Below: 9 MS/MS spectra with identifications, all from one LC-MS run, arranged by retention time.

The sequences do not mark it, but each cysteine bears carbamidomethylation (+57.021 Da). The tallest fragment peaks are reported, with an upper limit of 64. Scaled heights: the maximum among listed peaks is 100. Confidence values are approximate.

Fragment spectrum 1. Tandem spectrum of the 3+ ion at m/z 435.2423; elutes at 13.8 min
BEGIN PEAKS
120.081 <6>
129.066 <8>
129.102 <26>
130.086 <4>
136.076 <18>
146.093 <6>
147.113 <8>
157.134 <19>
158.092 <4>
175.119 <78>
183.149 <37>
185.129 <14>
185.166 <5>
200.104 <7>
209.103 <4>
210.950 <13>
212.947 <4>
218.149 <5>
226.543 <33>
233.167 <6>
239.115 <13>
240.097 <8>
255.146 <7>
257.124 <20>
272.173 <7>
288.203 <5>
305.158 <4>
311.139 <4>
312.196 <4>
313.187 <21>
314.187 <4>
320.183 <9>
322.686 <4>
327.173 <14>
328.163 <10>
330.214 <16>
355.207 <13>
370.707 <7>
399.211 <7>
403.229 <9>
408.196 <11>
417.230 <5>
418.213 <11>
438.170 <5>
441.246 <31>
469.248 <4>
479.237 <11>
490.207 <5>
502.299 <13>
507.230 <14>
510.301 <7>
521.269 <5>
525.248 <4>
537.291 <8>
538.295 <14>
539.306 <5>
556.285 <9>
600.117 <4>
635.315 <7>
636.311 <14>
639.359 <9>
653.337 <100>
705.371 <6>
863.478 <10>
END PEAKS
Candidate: LAQQPIPSNHAK (confident, 99%)
PTMs: none
Elemental formula: C57H94N18O17
Explained intensity: 42%
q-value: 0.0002
Source protein: Multifunctional fusion protein (FOMPIDRAFT_1060130, S8E819)
Location: 61-72
Assignments:
BEGIN PEAKS
120.081 <6> "?"
129.066 <8> "?"
129.102 <26> "y_1-18"
130.086 <4> "y_1-17"
136.076 <18> "?"
146.093 <6> "?"
147.113 <8> "y_1"
157.134 <19> "a_2"
158.092 <4> "?"
175.119 <78> "?"
183.149 <37> "?"
185.129 <14> "b_2"
185.166 <5> "?"
200.104 <7> "?"
209.103 <4> "?"
210.950 <13> "?"
212.947 <4> "?"
218.149 <5> "y_2"
226.543 <33> "?"
233.167 <6> "?"
239.115 <13> "?"
240.097 <8> "?"
255.146 <7> "?"
257.124 <20> "?"
272.173 <7> "?"
288.203 <5> "?"
305.158 <4> "?"
311.139 <4> "?"
312.196 <4> "?"
313.187 <21> "b_3"
314.187 <4> "?"
320.183 <9> "?"
322.686 <4> "?"
327.173 <14> "y_6^2+"
328.163 <10> "internal-AQQ"
330.214 <16> "?"
355.207 <13> "y_3"
370.707 <7> "?"
399.211 <7> "?"
403.229 <9> "?"
408.196 <11> "?"
417.230 <5> "?"
418.213 <11> "?"
438.170 <5> "?"
441.246 <31> "b_4"
469.248 <4> "y_4"
479.237 <11> "?"
490.207 <5> "?"
502.299 <13> "?"
507.230 <14> "internal-PSNHA"
510.301 <7> "a_5"
521.269 <5> "b_5-17"
525.248 <4> "?"
537.291 <8> "?"
538.295 <14> "b_5"
539.306 <5> "?"
556.285 <9> "y_5"
600.117 <4> "?"
635.315 <7> "?"
636.311 <14> "y_6-17"
639.359 <9> "?"
653.337 <100> "y_6"
705.371 <6> "?"
863.478 <10> "y_8"
END PEAKS

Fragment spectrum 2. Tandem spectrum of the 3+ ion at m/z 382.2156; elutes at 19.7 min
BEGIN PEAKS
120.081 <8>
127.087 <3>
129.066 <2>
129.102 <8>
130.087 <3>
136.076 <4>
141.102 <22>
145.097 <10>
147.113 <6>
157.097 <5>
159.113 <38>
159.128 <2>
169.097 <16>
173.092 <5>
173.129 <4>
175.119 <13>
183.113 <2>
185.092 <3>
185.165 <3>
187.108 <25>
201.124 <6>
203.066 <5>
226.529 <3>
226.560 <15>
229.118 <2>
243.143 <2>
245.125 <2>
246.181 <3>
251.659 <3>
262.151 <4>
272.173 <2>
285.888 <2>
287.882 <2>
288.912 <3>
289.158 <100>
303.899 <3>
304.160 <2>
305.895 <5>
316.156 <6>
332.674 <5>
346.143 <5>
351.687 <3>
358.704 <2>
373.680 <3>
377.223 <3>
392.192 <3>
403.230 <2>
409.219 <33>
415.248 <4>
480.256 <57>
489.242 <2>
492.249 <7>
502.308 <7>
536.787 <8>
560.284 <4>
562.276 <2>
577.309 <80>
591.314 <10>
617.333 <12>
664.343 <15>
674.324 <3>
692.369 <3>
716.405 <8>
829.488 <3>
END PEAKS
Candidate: ISDLVDAQRK (probable, 90%)
PTMs: none
Elemental formula: C48H85N15O17
Explained intensity: 11%
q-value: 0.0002
Assignments:
BEGIN PEAKS
120.081 <8> "?"
127.087 <3> "?"
129.066 <2> "?"
129.102 <8> "y_1-18"
130.087 <3> "y_1-17"
136.076 <4> "?"
141.102 <22> "?"
145.097 <10> "?"
147.113 <6> "y_1"
157.097 <5> "?"
159.113 <38> "?"
159.128 <2> "?"
169.097 <16> "?"
173.092 <5> "?"
173.129 <4> "a_2"
175.119 <13> "?"
183.113 <2> "b_2-18"
185.092 <3> "?"
185.165 <3> "?"
187.108 <25> "?"
201.124 <6> "b_2"
203.066 <5> "?"
226.529 <3> "?"
226.560 <15> "?"
229.118 <2> "?"
243.143 <2> "y_4-17^2+"
245.125 <2> "?"
246.181 <3> "?"
251.659 <3> "y_4^2+"
262.151 <4> "?"
272.173 <2> "?"
285.888 <2> "?"
287.882 <2> "?"
288.912 <3> "?"
289.158 <100> "?"
303.899 <3> "?"
304.160 <2> "?"
305.895 <5> "?"
316.156 <6> "?"
332.674 <5> "?"
346.143 <5> "?"
351.687 <3> "?"
358.704 <2> "y_6^2+"
373.680 <3> "?"
377.223 <3> "?"
392.192 <3> "?"
403.230 <2> "?"
409.219 <33> "?"
415.248 <4> "y_7^2+"
480.256 <57> "?"
489.242 <2> "?"
492.249 <7> "?"
502.308 <7> "y_4"
536.787 <8> "?"
560.284 <4> "?"
562.276 <2> "?"
577.309 <80> "?"
591.314 <10> "?"
617.333 <12> "y_5"
664.343 <15> "?"
674.324 <3> "?"
692.369 <3> "?"
716.405 <8> "y_6"
829.488 <3> "y_7"
END PEAKS

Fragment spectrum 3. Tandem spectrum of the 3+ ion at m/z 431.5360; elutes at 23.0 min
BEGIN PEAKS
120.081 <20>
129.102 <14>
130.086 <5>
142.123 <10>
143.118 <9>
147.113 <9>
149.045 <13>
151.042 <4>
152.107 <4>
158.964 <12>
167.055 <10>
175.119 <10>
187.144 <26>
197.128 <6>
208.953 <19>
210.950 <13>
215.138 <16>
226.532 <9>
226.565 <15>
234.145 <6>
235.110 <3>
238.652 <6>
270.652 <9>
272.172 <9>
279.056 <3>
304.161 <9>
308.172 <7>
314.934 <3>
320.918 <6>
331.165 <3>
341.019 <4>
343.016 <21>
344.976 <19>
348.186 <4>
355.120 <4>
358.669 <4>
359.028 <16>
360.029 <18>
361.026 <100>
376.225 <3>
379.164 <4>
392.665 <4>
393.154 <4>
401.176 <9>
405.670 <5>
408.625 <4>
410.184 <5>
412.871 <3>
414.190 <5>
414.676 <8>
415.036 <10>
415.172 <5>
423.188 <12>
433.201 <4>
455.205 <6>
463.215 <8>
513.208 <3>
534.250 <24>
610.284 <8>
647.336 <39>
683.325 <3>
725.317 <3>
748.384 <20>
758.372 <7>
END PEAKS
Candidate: AVHM(+15.99)LDFDNSK (probable, 90%)
PTMs: oxidation on M4
Elemental formula: C55H85N15O19S
Explained intensity: 16%
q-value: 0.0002
Source protein: NAD-binding protein (FOMPIDRAFT_117227, S8FC51)
Location: 303-313
Assignments:
BEGIN PEAKS
120.081 <20> "imm. F"
129.102 <14> "y_1-18"
130.086 <5> "y_1-17"
142.123 <10> "?"
143.118 <9> "a_2"
147.113 <9> "y_1"
149.045 <13> "?"
151.042 <4> "?"
152.107 <4> "?"
158.964 <12> "?"
167.055 <10> "?"
175.119 <10> "?"
187.144 <26> "?"
197.128 <6> "?"
208.953 <19> "?"
210.950 <13> "?"
215.138 <16> "?"
226.532 <9> "?"
226.565 <15> "?"
234.145 <6> "y_2"
235.110 <3> "?"
238.652 <6> "?"
270.652 <9> "?"
272.172 <9> "?"
279.056 <3> "?"
304.161 <9> "?"
308.172 <7> "b_3"
314.934 <3> "?"
320.918 <6> "?"
331.165 <3> "y_3-17"
341.019 <4> "?"
343.016 <21> "?"
344.976 <19> "?"
348.186 <4> "y_3"
355.120 <4> "?"
358.669 <4> "?"
359.028 <16> "?"
360.029 <18> "?"
361.026 <100> "?"
376.225 <3> "?"
379.164 <4> "?"
392.665 <4> "?"
393.154 <4> "?"
401.176 <9> "?"
405.670 <5> "?"
408.625 <4> "?"
410.184 <5> "?"
412.871 <3> "?"
414.190 <5> "?"
414.676 <8> "?"
415.036 <10> "?"
415.172 <5> "?"
423.188 <12> "?"
433.201 <4> "?"
455.205 <6> "b_4"
463.215 <8> "y_4"
513.208 <3> "?"
534.250 <24> "?"
610.284 <8> "y_5"
647.336 <39> "?"
683.325 <3> "b_6"
725.317 <3> "y_6"
748.384 <20> "?"
758.372 <7> "?"
END PEAKS

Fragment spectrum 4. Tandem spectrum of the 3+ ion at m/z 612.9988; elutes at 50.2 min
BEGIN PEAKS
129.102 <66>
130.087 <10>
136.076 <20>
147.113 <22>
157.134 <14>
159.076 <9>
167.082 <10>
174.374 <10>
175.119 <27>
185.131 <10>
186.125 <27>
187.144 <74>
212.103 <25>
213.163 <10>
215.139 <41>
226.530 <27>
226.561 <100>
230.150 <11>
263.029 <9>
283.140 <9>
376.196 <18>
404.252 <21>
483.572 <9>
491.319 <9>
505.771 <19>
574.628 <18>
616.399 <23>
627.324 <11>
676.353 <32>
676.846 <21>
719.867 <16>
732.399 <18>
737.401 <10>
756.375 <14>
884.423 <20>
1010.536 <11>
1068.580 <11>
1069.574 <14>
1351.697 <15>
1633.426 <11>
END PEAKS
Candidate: TIALSPNASHLLTGGQEK (probable, 90%)
PTMs: none
Elemental formula: C79H133N23O27
Explained intensity: 35%
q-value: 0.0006
Source protein: Serine-threonine kinase receptor-associated protein (FOMPIDRAFT_41601, S8EP15)
Location: 108-125
Assignments:
BEGIN PEAKS
129.102 <66> "y_1-18"
130.087 <10> "y_1-17"
136.076 <20> "?"
147.113 <22> "y_1"
157.134 <14> "?"
159.076 <9> "?"
167.082 <10> "?"
174.374 <10> "?"
175.119 <27> "?"
185.131 <10> "?"
186.125 <27> "?"
187.144 <74> "a_2"
212.103 <25> "?"
213.163 <10> "?"
215.139 <41> "b_2"
226.530 <27> "?"
226.561 <100> "?"
230.150 <11> "?"
263.029 <9> "?"
283.140 <9> "internal-PNA"
376.196 <18> "?"
404.252 <21> "?"
483.572 <9> "?"
491.319 <9> "?"
505.771 <19> "?"
574.628 <18> "?"
616.399 <23> "?"
627.324 <11> "?"
676.353 <32> "y_13^2+"
676.846 <21> "?"
719.867 <16> "y_14^2+"
732.399 <18> "?"
737.401 <10> "?"
756.375 <14> "?"
884.423 <20> "?"
1010.536 <11> "?"
1068.580 <11> "?"
1069.574 <14> "y_10"
1351.697 <15> "y_13"
1633.426 <11> "?"
END PEAKS

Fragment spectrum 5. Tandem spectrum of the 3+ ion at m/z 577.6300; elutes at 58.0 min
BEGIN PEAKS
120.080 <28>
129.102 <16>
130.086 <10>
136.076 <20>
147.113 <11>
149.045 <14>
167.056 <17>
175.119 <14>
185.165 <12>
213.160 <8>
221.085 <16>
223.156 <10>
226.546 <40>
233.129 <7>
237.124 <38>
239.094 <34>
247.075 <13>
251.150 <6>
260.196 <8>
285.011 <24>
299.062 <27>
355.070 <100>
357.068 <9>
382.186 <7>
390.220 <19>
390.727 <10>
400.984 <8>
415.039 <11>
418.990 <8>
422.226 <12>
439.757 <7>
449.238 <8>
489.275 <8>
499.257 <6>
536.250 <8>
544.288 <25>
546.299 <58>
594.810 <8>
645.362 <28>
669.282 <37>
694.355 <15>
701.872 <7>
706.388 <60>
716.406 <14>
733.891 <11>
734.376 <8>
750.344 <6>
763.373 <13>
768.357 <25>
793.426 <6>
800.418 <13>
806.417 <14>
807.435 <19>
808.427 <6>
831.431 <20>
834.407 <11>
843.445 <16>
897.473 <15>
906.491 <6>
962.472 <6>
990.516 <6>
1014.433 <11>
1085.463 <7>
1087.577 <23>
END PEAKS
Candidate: TYDRINAPYETFIK (confident, 99%)
PTMs: none
Elemental formula: C80H119N19O24
Explained intensity: 21%
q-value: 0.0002
Source protein: Phospholipase (FOMPIDRAFT_1039435, S8ER13)
Location: 516-529
Assignments:
BEGIN PEAKS
120.080 <28> "imm. F"
129.102 <16> "y_1-18"
130.086 <10> "y_1-17"
136.076 <20> "imm. Y"
147.113 <11> "y_1"
149.045 <14> "?"
167.056 <17> "?"
175.119 <14> "?"
185.165 <12> "?"
213.160 <8> "?"
221.085 <16> "?"
223.156 <10> "?"
226.546 <40> "?"
233.129 <7> "?"
237.124 <38> "a_2"
239.094 <34> "?"
247.075 <13> "?"
251.150 <6> "?"
260.196 <8> "y_2"
285.011 <24> "?"
299.062 <27> "?"
355.070 <100> "?"
357.068 <9> "?"
382.186 <7> "b_6^2+"
390.220 <19> "?"
390.727 <10> "?"
400.984 <8> "?"
415.039 <11> "?"
418.990 <8> "?"
422.226 <12> "?"
439.757 <7> "?"
449.238 <8> "y_7^2+"
489.275 <8> "?"
499.257 <6> "?"
536.250 <8> "b_4"
544.288 <25> "?"
546.299 <58> "?"
594.810 <8> "?"
645.362 <28> "?"
669.282 <37> "?"
694.355 <15> "?"
701.872 <7> "?"
706.388 <60> "?"
716.406 <14> "?"
733.891 <11> "y_12^2+"
734.376 <8> "?"
750.344 <6> "?"
763.373 <13> "b_6"
768.357 <25> "?"
793.426 <6> "?"
800.418 <13> "y_6"
806.417 <14> "y_13-18^2+"
807.435 <19> "?"
808.427 <6> "?"
831.431 <20> "?"
834.407 <11> "b_7"
843.445 <16> "?"
897.473 <15> "y_7"
906.491 <6> "?"
962.472 <6> "?"
990.516 <6> "?"
1014.433 <11> "?"
1085.463 <7> "?"
1087.577 <23> "?"
END PEAKS
Further peaks fit a co-eluting peptide: HTDSIDVMDAVGSNIR, 3+, precursor 577.28. Ions: y_1 175.119, y_4 489.275, y_5 546.299, b_6 669.282, y_7 716.406, b_7 768.357, y_8 831.431, y_9 962.472, b_10 1085.463

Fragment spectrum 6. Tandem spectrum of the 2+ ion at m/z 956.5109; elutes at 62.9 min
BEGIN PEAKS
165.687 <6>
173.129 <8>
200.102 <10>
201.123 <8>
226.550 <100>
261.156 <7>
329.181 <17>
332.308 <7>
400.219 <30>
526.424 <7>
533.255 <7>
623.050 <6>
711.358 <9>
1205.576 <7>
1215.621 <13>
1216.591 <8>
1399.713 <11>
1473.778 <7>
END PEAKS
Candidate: SIQAIAINQNGDVDVINK (probable, 90%)
PTMs: none
Elemental formula: C81H138N24O29
Explained intensity: 30%
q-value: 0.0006
Source protein: Probable quinone oxidoreductase (FOMPIDRAFT_160603, S8EJ95)
Location: 6-23
Assignments:
BEGIN PEAKS
165.687 <6> "?"
173.129 <8> "a_2"
200.102 <10> "?"
201.123 <8> "b_2"
226.550 <100> "?"
261.156 <7> "y_2"
329.181 <17> "b_3"
332.308 <7> "?"
400.219 <30> "b_4"
526.424 <7> "?"
533.255 <7> "?"
623.050 <6> "?"
711.358 <9> "?"
1205.576 <7> "?"
1215.621 <13> "?"
1216.591 <8> "?"
1399.713 <11> "y_13"
1473.778 <7> "?"
END PEAKS

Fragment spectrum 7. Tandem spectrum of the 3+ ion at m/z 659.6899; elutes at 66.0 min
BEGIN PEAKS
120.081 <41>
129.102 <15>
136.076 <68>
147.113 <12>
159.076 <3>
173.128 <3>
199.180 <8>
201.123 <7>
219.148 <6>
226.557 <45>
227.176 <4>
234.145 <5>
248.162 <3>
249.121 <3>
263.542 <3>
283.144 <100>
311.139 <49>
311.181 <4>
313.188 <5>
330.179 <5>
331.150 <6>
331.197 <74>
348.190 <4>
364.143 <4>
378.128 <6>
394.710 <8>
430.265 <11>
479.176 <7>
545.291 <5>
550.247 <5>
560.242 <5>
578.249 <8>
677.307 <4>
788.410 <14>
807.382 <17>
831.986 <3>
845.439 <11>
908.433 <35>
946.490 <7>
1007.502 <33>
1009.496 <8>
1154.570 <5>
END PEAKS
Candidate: LIKEFLESATGPDNTLTK (probable, 90%)
PTMs: none
Elemental formula: C88H145N21O30
Explained intensity: 19%
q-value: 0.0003
Source protein: Heme haloperoxidase family profile domain-containing protein (FOMPIDRAFT_1048262, S8EAD3)
Location: 172-189
Assignments:
BEGIN PEAKS
120.081 <41> "imm. F"
129.102 <15> "y_1-18"
136.076 <68> "?"
147.113 <12> "y_1"
159.076 <3> "?"
173.128 <3> "?"
199.180 <8> "a_2"
201.123 <7> "?"
219.148 <6> "?"
226.557 <45> "?"
227.176 <4> "b_2"
234.145 <5> "b_4-17^2+"
248.162 <3> "y_2"
249.121 <3> "?"
263.542 <3> "?"
283.144 <100> "?"
311.139 <49> "?"
311.181 <4> "?"
313.188 <5> "?"
330.179 <5> "?"
331.150 <6> "?"
331.197 <74> "?"
348.190 <4> "?"
364.143 <4> "?"
378.128 <6> "?"
394.710 <8> "y_7^2+"
430.265 <11> "?"
479.176 <7> "?"
545.291 <5> "?"
550.247 <5> "?"
560.242 <5> "?"
578.249 <8> "?"
677.307 <4> "?"
788.410 <14> "y_7"
807.382 <17> "?"
831.986 <3> "?"
845.439 <11> "y_8"
908.433 <35> "?"
946.490 <7> "y_9"
1007.502 <33> "?"
1009.496 <8> "?"
1154.570 <5> "?"
END PEAKS
Further peaks fit a co-eluting peptide: YFVTFDDVPSK, 2+, precursor 659.32. Ions: b_2 311.139, y_3 331.197, y_4 430.265, y_5 545.291, y_8 908.433, y_9 1007.502, y_10 1154.570

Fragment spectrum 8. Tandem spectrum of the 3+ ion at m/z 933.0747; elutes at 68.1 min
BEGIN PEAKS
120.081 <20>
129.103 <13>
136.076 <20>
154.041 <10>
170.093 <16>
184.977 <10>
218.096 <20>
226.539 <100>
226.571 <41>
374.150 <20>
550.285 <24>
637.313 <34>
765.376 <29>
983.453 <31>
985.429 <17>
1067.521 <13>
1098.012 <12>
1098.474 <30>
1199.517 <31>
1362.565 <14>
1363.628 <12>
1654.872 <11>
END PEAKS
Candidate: NMQNDGVNDKATFYTDSMQSPFMR (probable, 90%)
PTMs: none
Elemental formula: C117H177N33O41S3
Explained intensity: 54%
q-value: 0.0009
Source protein: Glucose-methanol-choline oxidoreductase N-terminal domain-containing protein (FOMPIDRAFT_1030775, S8FNA5)
Location: 57-80
Assignments:
BEGIN PEAKS
120.081 <20> "imm. F"
129.103 <13> "?"
136.076 <20> "imm. Y"
154.041 <10> "?"
170.093 <16> "?"
184.977 <10> "?"
218.096 <20> "a_2"
226.539 <100> "?"
226.571 <41> "?"
374.150 <20> "b_3"
550.285 <24> "y_4"
637.313 <34> "y_5"
765.376 <29> "y_6"
983.453 <31> "y_8"
985.429 <17> "?"
1067.521 <13> "?"
1098.012 <12> "y_19^2+"
1098.474 <30> "y_9"
1199.517 <31> "y_10"
1362.565 <14> "y_11"
1363.628 <12> "?"
1654.872 <11> "?"
END PEAKS

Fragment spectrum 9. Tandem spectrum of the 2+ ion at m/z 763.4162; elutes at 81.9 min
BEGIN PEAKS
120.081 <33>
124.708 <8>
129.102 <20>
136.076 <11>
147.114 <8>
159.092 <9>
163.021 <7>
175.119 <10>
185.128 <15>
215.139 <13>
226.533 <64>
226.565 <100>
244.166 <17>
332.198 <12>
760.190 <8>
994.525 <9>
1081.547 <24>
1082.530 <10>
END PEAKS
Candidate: LAFLSFSSGTTGLPK (probable, 90%)
PTMs: none
Elemental formula: C71H112N16O21
Explained intensity: 36%
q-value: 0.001
Assignments:
BEGIN PEAKS
120.081 <33> "imm. F"
124.708 <8> "?"
129.102 <20> "y_1-18"
136.076 <11> "?"
147.114 <8> "y_1"
159.092 <9> "?"
163.021 <7> "?"
175.119 <10> "?"
185.128 <15> "b_2"
215.139 <13> "?"
226.533 <64> "?"
226.565 <100> "?"
244.166 <17> "y_2"
332.198 <12> "b_3"
760.190 <8> "?"
994.525 <9> "y_10"
1081.547 <24> "y_11"
1082.530 <10> "?"
END PEAKS

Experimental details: The sample comes from Fomitopsis pinicola. Digestion enzyme: trypsin. MS/MS acquired on Orbitrap Exploris 480.